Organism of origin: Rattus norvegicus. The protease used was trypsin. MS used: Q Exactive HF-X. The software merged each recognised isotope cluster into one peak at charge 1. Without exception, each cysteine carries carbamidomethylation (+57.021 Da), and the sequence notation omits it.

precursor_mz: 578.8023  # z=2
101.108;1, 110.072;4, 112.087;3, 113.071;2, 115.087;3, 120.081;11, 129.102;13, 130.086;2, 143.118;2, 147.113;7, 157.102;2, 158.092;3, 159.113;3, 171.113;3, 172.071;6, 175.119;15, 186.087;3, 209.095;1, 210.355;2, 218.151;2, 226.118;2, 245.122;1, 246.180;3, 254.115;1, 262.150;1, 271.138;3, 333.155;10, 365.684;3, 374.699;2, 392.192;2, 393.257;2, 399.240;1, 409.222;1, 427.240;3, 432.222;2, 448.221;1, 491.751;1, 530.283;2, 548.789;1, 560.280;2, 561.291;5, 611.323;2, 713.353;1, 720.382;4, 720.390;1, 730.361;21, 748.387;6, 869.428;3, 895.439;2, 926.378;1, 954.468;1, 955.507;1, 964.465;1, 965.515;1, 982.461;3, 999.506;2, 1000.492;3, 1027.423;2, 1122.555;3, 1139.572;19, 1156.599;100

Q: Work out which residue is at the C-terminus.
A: It is arginine (R).

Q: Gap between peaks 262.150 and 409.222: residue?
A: Gap 147.072: phenylalanine (F), residue mass 147.068.

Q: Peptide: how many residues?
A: A total of 10 residues.

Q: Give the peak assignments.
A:
mz,ion
175.119,y1+ +R
262.150,y2+ +S
409.222,y3+ +F
730.361,y6+ +PSH
365.684,y6++
172.071,b2+ +NG
271.138,b3+ +V
427.240,b4+ +R
611.323,b6+ +PS
748.387,b7+ +H
374.699,b7++
895.439,b8+ +F
491.751,b9++ +S
158.092,y1-NH3+
245.122,y2-NH3+
392.192,y3-NH3+
869.428,y7-NH3+
254.115,b3-NH3+
964.465,b9-H2O+
720.390,a7+
1156.599,p+
110.072,immonium H
112.087,immonium R-NH3
120.081,immonium F

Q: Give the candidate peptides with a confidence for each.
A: NGVRPSHFSR
Assignment confidence: firm, 99%

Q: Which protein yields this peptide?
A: Small ribosomal subunit protein eS19 (Rps19, P17074), residues 85 to 94; it is shared, with other genes numbering 6.

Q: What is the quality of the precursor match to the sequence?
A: Referenced to the computed m/z of 578.8021, the error is +0.3 ppm.

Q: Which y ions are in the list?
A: y1, y2, y3 and y6.